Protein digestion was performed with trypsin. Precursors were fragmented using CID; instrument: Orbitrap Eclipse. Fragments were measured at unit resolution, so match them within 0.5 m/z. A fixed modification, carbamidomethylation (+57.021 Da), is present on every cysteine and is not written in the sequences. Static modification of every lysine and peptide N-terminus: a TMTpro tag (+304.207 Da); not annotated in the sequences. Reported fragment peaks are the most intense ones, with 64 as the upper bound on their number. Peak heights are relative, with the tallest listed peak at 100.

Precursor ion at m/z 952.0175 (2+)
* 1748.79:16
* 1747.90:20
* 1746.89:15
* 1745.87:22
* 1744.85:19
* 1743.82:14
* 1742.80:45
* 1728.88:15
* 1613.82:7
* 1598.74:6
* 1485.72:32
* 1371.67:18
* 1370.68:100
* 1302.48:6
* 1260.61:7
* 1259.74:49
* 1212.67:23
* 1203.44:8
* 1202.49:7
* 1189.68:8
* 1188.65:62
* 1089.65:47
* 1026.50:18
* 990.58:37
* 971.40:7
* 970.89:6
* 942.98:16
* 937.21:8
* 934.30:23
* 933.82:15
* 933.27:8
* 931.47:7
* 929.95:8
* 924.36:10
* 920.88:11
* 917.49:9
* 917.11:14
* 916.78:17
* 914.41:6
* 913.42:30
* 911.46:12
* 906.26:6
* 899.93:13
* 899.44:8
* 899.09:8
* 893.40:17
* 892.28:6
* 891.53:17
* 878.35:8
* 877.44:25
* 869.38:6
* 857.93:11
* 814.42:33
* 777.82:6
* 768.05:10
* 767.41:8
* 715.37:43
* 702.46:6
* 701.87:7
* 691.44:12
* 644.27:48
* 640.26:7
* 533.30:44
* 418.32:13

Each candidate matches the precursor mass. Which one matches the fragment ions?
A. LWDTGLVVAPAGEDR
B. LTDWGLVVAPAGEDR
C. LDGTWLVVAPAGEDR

The answer is C, LDGTWLVVAPAGEDR. b and y ions matched in the spectrum: 14 for A, 14 for B and 18 for C.

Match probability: 99%
Annotation: 418.32 is b1 | 533.30 is b2 | 644.27 is y6 | 691.44 is b4 | 715.37 is y7 | 814.42 is y8 | 877.44 is b5 | 878.35 is b5 iso1 | 913.42 is y9 | 914.41 is y9 iso1 | 942.98 is precursor-H2O^2 | 990.58 is b6 | 1026.50 is y10 | 1089.65 is b7 | 1188.65 is b8 | 1189.68 is b8 iso1 | 1212.67 is y11 | 1259.74 is b9 | 1260.61 is b9 iso1 | 1370.68 is y13 | 1371.67 is y13 iso1 | 1485.72 is y14 | 1613.82 is b13 | 1728.88 is b14